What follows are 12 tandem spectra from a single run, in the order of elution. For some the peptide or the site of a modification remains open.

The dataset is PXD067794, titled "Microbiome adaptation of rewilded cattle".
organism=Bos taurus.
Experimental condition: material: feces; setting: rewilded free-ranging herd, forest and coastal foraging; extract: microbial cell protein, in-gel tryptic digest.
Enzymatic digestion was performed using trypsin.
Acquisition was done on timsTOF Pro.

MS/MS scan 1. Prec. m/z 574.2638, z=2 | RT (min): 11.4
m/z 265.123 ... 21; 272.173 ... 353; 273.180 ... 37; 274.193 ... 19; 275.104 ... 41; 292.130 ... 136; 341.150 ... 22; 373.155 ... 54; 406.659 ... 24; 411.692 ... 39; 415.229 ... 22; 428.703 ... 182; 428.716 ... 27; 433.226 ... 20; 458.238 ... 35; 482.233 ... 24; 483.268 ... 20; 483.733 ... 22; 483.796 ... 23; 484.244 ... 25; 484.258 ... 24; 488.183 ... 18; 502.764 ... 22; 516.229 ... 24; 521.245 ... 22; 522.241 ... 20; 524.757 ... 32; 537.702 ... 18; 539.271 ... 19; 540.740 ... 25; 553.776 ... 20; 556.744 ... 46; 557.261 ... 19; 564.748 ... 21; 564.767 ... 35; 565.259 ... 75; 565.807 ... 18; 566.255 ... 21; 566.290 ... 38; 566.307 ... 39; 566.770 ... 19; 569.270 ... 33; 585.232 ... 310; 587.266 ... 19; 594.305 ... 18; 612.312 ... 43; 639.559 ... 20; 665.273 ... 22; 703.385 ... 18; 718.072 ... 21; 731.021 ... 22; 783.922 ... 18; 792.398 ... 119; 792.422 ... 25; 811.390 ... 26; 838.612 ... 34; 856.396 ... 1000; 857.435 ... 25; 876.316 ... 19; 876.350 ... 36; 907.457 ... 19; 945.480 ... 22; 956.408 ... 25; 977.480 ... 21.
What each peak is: y2 +PR (272.173), y4 +PN(deam) (484.258), y5 +Q (612.312), y7 +PM(ox) (856.396), y7²⁺ (428.703), b2 +YQ (292.130), b7 (876.350), y7-CH4SO (792.398), b2-NH3 (275.104), precursor-H2O²⁺ (565.259), internal QPM(ox) (373.155), internal M(ox)QPN(deam) (488.183), internal PM(ox)QPN(deam) (585.232)
Best hit: YQPM(ox)QPN(deam)PR
Estimated probability: 75%
Not ruled out: YQPM(ox)Q(deam)PNPR (prob. 20%)
The peaks do not settle the modification site.
Species: Bos taurus

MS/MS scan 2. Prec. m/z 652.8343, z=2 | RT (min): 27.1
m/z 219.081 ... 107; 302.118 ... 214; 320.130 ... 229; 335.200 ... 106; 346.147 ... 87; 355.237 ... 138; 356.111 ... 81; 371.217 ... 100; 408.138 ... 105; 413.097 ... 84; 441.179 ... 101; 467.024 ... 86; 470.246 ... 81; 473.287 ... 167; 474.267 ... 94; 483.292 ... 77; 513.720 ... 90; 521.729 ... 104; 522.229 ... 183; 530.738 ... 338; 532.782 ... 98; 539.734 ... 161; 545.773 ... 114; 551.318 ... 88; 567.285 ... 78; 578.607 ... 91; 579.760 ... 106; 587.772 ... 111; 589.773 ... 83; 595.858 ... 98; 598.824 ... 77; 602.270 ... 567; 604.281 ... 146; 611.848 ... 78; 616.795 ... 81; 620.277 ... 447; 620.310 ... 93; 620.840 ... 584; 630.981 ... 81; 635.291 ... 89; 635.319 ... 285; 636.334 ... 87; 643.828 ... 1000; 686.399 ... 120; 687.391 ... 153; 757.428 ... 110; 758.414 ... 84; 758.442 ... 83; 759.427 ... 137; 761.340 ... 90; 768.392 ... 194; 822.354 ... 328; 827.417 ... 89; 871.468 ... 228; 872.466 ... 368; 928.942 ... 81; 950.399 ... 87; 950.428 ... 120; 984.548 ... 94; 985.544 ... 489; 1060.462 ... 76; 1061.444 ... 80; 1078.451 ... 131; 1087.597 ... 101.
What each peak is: y4 (473.287), y6 +NV (686.399), y8 +N(deam)A (872.466), y9 +L (985.544), b2 +M(ox)A (219.081), b3 +T (320.130), b3-H2O (302.118), b8-CH4SO (768.392), precursor-CH4SO²⁺ (620.840), precursor-H2O²⁺ (643.828)
Best hit: M(ox)ATLN(deam)ANVQVAR
Estimated probability: 70%
Not ruled out: M(ox)ATLNAN(deam)VQVAR (prob. 20%); M(ox)ATLNANVQ(deam)VAR (prob. 5%)
The peaks do not settle the modification site.
Species: Bos taurus

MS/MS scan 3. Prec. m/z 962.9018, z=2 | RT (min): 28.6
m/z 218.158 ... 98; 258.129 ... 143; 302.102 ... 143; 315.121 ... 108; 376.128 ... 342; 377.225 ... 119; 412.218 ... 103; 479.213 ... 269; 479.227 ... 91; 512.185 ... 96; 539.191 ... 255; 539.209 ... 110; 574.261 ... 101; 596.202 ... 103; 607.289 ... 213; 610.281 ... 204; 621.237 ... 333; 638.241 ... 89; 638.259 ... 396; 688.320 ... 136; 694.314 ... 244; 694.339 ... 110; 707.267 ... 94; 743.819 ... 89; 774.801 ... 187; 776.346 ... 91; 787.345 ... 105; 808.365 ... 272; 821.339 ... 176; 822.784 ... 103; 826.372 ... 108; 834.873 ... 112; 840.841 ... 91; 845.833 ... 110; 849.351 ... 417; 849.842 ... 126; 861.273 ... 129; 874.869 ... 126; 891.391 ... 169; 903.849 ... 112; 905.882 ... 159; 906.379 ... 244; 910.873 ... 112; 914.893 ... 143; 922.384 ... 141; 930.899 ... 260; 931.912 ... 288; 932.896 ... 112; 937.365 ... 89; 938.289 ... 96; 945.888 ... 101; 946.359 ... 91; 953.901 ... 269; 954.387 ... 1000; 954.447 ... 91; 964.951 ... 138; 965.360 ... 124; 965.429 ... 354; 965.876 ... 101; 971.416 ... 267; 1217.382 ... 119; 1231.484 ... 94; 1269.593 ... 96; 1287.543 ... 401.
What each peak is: y4 (479.227), y5 +Q (607.289), y6 +S (694.314), y7 +N (808.365), y8 +Y (971.416), y14²⁺ (905.882), b7 (954.387), b9 +YN (1231.484), b7-NH3 (937.365), precursor-CH4SO²⁺ (930.899), precursor-H2O²⁺ (953.901), y14²⁺ iso1 (906.379)
Best hit: NNM(diox)YVNWYNSQNM(ox)AK
Estimated probability: 25%
Not ruled out: NNMYVNW(diox)YNSQNM(ox)AK (prob. 5%); anything else (prob. 70%)
The peaks do not settle the modification site.

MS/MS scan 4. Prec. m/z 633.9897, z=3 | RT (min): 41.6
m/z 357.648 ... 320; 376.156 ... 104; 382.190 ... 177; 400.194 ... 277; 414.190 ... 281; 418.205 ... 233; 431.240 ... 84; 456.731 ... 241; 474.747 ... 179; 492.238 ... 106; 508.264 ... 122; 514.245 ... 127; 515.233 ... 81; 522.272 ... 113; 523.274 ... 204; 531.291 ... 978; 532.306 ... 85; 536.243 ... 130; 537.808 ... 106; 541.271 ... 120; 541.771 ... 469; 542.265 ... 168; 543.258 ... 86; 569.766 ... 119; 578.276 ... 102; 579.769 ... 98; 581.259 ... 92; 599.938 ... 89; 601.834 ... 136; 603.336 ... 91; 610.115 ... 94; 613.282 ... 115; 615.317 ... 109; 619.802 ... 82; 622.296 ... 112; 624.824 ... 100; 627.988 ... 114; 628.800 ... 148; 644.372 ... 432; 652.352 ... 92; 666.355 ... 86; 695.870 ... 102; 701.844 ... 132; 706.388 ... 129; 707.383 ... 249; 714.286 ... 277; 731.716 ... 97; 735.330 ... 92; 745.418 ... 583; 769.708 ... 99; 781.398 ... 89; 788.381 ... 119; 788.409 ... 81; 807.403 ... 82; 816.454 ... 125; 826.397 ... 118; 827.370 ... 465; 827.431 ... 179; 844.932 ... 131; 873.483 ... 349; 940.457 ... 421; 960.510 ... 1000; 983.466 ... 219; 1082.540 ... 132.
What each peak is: y3 +NER (418.205), y4 +I (531.291), y5 +L (644.372), y6 +T (745.418), y7 +A (816.454), y8 +G (873.483), y9 +S (960.510), y15²⁺ (827.431), b6 (714.286), b6²⁺ (357.648), b7 +L (827.370), b7²⁺ (414.190), b8 +I (940.457), b9²⁺ +S (514.245), b11²⁺ +GA (578.276), b12²⁺ +T (628.800), y3-H2O (400.194), b5-CH4SO (536.243), b11-NH3²⁺ (569.766), precursor-H2O³⁺ (627.988)
Best hit: M(ox)VSQ(deam)HNLISGATLINER
Estimated probability: 55%
Not ruled out: M(ox)VSQHN(deam)LISGATLINER (prob. 40%)
The peaks do not settle the modification site.
Species: Bos taurus

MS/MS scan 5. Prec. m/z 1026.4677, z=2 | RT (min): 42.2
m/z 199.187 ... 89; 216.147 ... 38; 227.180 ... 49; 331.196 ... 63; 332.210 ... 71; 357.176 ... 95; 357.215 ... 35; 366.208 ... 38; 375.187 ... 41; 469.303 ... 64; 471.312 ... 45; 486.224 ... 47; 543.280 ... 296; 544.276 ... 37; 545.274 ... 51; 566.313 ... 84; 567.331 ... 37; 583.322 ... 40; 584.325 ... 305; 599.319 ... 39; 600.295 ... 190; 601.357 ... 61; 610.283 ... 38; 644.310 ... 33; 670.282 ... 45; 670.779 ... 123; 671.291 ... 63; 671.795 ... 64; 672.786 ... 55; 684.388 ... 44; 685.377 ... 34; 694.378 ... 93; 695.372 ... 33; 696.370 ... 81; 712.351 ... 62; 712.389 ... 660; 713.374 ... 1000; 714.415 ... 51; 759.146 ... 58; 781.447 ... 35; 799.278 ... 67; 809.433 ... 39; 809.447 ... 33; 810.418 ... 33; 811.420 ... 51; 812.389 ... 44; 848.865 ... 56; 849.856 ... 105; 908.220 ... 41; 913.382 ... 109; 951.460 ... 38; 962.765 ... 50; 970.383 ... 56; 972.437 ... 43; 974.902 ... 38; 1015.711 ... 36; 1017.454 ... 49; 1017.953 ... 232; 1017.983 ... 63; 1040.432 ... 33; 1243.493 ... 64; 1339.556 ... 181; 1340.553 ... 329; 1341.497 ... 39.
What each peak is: y3 +SPK (331.196), y5 +PD (543.280), y11 (1243.493), y12 +P (1340.553), y12²⁺ (670.779), y15²⁺ +LDQ (848.865), y16²⁺ +E (913.382), b4 (469.303), b5 +D (584.325), b6 +Q (712.389), b7 +P (809.447), b5-H2O (566.313), b6-H2O (694.378), b6-NH3 (695.372), a7 (781.447), precursor-H2O²⁺ (1017.454), precursor-NH3²⁺ (1017.953), internal LDQ (357.176), internal ELDQ (486.224)
Best hit: LLELDQPPQ(deam)DDEDPDSPK
Estimated probability: 80%
Not ruled out: anything else (prob. 20%)

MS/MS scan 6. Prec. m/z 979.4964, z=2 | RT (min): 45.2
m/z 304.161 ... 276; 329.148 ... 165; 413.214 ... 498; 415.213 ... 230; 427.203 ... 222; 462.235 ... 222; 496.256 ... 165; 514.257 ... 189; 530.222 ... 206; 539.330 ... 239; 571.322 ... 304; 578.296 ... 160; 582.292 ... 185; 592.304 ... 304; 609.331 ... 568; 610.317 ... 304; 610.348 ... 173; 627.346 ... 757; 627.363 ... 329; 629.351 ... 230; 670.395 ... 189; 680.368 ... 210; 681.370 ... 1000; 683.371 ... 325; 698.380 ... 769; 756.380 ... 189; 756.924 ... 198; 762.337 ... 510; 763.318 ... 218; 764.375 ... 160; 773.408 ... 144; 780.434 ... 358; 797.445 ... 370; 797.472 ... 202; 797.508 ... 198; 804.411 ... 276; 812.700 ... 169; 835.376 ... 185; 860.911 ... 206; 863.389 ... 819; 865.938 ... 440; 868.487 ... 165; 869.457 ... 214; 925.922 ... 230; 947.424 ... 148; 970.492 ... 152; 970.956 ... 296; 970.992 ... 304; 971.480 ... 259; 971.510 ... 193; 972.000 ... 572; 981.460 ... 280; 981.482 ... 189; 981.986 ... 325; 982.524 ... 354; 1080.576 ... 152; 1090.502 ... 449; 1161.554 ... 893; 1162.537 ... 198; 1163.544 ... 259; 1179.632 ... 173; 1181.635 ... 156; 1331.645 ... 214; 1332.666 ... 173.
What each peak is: y2 +T(fo)R (304.161), y4 +SA (462.235), y7 +NAD (762.337), y8 +T (863.389), y10 +NI (1090.502), y11 +A (1161.554), y13 +AV (1331.645), y15²⁺ +TL (773.408), y17²⁺ +NA (865.938), b4 (413.214), b5 +T (514.257), b6 +L (627.346), b7 +A (698.380), b8 +V (797.445), b9 +A (868.487), b10 +N (982.524), b5-H2O (496.256), b6-H2O (609.331), b6-NH3 (610.317), b7-H2O (680.368), b7-NH3 (681.370), b8-NH3 (780.434), b12-NH3 (1179.632), precursor-H2O²⁺ (970.492), precursor-NH3²⁺ (970.992)
Best hit: VQNATLAVANITNADSAT(fo)R
Estimated probability: 50%
Not ruled out: VQNATLAVANITNADS(fo)ATR (prob. 35%)
The peaks do not settle the modification site.
Species: Bos taurus

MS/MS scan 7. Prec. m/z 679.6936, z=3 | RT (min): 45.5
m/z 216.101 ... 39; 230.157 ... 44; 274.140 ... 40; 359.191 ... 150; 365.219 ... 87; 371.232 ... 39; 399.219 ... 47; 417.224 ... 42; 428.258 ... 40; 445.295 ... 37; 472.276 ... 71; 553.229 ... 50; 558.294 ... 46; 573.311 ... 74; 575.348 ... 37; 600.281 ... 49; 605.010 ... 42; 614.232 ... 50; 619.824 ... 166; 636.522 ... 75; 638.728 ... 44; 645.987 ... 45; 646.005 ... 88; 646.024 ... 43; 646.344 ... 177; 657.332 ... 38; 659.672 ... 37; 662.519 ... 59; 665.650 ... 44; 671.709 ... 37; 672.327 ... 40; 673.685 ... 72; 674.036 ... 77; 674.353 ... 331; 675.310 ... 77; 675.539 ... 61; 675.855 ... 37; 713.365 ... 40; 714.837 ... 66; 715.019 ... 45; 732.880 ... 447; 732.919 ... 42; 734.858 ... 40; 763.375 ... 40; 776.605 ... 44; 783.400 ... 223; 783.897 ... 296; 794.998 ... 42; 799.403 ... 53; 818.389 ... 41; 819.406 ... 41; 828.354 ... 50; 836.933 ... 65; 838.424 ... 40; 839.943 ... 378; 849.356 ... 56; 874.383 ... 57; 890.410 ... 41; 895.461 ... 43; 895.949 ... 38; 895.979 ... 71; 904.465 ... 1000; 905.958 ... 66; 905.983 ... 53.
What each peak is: y3 +FAK (365.219), y10²⁺ (619.824), y12²⁺ +PE (732.880), y13²⁺ +T (783.400), y14²⁺ +L (839.943), y15²⁺ +E (904.465), b3 +TKE (359.191), b4 +L (472.276), b14²⁺ (836.933), y15-H2O²⁺ (895.461), y15-NH3²⁺ (895.949), precursor-H2O³⁺ (673.685), internal KEL (371.232), y13²⁺ iso1 (783.897)
Best hit: TKELTPEVRENFIN(deam)FAK
Estimated probability: 70%
Not ruled out: TKELTPEVREN(deam)FINFAK (prob. 15%); anything else (prob. 15%)
The peaks do not settle the modification site.
Species: Bos taurus

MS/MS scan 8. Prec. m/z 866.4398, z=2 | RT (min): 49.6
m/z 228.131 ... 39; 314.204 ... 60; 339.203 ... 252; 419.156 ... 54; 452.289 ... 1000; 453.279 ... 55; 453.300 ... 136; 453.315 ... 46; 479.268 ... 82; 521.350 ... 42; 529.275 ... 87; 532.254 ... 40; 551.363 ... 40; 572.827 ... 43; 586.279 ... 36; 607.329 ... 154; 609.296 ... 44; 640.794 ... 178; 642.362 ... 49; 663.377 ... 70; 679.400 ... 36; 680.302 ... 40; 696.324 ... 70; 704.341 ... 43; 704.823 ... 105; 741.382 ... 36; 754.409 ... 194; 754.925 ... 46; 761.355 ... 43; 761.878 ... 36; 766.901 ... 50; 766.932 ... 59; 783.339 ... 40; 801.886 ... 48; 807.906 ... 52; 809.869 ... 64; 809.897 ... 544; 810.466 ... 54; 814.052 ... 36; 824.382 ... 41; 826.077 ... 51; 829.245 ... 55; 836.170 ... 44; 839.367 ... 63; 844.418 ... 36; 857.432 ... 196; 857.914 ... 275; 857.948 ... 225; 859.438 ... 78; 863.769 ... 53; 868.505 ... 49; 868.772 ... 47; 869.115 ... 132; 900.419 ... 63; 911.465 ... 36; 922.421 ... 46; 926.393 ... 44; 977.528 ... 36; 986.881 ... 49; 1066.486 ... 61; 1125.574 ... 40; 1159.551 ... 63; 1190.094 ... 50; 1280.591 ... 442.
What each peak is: y4 (479.268), y5 +Q (607.329), y8 +Q(deam)AD (922.421), y11 +PNF (1280.591), y11²⁺ (640.794), y12²⁺ +Q (704.823), y14²⁺ +PL (809.897), b4 (452.289), b6 +PN (663.377), b7 +F (810.466), b10 +Q(deam)AD (1125.574), y6-H2O (704.341), y12-NH3²⁺ (696.324), precursor-H2O²⁺ (857.432), precursor-NH3²⁺ (857.914), internal PLQ (339.203)
Best hit: IPLQPNFQ(deam)ADQFQGK
Estimated probability: 65%
Not ruled out: anything else (prob. 35%)

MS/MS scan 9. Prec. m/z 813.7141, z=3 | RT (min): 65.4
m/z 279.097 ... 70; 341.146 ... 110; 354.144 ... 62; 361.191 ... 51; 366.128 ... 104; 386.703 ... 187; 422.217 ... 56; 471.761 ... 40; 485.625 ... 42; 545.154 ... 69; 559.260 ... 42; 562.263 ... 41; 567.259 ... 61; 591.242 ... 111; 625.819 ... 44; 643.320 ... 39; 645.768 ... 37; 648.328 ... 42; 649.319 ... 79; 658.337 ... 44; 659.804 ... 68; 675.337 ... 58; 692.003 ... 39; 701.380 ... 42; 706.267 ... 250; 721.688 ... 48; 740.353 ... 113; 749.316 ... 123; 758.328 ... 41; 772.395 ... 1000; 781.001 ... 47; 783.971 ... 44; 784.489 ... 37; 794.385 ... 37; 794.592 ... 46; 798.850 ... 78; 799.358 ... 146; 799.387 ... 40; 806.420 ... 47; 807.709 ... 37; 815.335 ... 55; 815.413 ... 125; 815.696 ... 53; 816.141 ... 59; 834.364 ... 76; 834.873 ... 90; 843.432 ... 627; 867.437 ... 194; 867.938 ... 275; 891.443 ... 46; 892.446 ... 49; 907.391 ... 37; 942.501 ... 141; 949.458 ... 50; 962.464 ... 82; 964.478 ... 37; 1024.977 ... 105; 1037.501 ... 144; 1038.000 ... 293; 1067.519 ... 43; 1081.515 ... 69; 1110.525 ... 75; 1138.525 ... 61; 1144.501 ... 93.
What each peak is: y5 (562.263), y6 +L (675.337), y7 +P (772.395), y7²⁺ (386.703), y8 +A (843.432), y8²⁺ (422.217), y9 +V (942.501), y9²⁺ (471.761), y11²⁺ +YW(kyn) (648.328), y16²⁺ (867.437), y19²⁺ +PQD (1037.501), y19³⁺ (692.003), b2 +DY (279.097), b3 +S (366.128), b5 +PQ (591.242), b6 +D (706.267), b11 (1144.501), precursor-H2O³⁺ (807.709), internal PQD (341.146), internal YW(kyn) (354.144), y16²⁺ iso1 (867.938), y19²⁺ iso1 (1038.000)
Best hit: DYSPQDPGNGLYW(kyn)VAPLNTDGR
Estimated probability: 40%
Not ruled out: anything else (prob. 60%)

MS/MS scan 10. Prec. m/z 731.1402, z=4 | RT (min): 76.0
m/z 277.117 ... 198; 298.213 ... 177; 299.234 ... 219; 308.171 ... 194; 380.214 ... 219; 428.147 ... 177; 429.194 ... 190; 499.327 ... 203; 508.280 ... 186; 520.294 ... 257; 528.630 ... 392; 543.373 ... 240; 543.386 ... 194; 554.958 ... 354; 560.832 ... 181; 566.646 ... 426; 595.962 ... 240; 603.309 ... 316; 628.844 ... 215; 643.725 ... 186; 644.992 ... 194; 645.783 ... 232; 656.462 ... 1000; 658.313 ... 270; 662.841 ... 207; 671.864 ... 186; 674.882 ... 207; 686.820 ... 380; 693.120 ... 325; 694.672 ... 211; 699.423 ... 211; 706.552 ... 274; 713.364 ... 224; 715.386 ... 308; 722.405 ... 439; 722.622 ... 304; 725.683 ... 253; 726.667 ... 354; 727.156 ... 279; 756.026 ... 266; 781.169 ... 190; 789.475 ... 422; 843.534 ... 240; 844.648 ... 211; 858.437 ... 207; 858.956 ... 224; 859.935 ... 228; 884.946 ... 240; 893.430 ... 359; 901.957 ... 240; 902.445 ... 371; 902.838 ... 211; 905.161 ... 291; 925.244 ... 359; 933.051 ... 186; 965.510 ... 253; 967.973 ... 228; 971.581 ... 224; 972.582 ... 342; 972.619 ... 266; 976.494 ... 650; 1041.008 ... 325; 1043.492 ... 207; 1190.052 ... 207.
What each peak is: no ion series assigned
Best hit: not identified

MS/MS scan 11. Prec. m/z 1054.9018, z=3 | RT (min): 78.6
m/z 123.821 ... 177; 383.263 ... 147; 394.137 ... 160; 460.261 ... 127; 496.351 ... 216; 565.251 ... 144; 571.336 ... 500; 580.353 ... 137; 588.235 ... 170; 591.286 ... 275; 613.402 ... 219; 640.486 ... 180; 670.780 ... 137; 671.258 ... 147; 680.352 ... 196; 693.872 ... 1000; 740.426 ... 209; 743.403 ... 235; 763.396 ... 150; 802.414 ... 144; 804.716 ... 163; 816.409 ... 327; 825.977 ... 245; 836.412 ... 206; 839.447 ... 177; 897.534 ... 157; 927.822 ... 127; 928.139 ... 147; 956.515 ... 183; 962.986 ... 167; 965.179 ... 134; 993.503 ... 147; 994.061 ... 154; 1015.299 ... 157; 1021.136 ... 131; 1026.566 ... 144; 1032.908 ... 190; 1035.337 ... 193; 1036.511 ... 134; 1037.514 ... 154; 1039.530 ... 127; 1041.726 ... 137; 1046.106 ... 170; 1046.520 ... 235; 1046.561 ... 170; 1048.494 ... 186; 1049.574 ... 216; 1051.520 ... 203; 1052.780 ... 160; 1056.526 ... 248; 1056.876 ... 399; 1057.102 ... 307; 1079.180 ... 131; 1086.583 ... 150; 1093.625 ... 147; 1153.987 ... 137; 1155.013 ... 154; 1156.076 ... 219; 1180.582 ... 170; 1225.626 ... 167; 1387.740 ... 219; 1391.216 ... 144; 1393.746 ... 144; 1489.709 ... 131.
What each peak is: y5 (571.336), y12²⁺ (693.872), y13²⁺ +V (743.403), y18²⁺ (1026.566), y25³⁺ (965.179), b3 +(cam)-IVL (383.263), b4 +L (496.351), b6 +DE (740.426), b14²⁺ (839.447), b17²⁺ +VPL (994.061), y19-NH3²⁺ (1086.583), b8-H2O (956.515)
Best hit: (cam)-IVLLDESFHPLNELVPLVYVEDPKGNR
Estimated probability: 40%
Not ruled out: anything else (prob. 60%)

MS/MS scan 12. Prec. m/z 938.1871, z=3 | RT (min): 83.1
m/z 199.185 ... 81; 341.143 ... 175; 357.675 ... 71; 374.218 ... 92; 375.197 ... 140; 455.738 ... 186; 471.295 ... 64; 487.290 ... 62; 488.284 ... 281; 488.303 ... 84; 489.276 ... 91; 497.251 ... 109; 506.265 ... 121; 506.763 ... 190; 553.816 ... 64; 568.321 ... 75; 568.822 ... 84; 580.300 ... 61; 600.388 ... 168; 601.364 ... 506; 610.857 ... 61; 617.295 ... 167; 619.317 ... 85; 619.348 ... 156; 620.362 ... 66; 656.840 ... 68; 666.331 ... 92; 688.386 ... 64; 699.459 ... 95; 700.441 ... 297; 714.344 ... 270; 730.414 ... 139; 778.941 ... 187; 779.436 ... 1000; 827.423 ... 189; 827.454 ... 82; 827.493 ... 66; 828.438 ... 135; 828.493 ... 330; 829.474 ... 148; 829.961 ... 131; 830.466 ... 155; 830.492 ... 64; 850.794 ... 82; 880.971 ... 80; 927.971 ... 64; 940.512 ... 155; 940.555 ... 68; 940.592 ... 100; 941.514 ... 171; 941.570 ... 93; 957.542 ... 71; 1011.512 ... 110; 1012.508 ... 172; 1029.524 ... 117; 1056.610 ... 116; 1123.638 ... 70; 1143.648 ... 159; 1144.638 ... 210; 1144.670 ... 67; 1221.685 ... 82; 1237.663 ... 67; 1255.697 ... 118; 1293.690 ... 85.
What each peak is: y3 +Q(deam)AR (375.197), y4 +I (488.284), y5 +I (601.364), y6 +V (700.441), y7 +Q (828.493), y8 +I (941.570), y8²⁺ (471.295), y9 +D (1056.610), y10 +S (1143.648), y14²⁺ (779.436), y15²⁺ +T (829.961), y20²⁺ (1123.638), y23²⁺ +PEN (1293.690), b7 (827.423), b8 +I (940.512), b11 +LTT (1255.697), y11-NH3²⁺ (620.362), b11-H2O (1237.663), internal PYIL (487.290), internal PGFLSD (617.295), internal PENPYI (714.344), y15²⁺ iso1 (830.466), b8 iso1 (941.514)
Best hit: IIPENPYILTTPGFLSDIQVIIQ(deam)AR
Estimated probability: 95%
Modified residues: deamidation on Q23
Formula: C131H210N30O38
Bonds covered: 14 of 24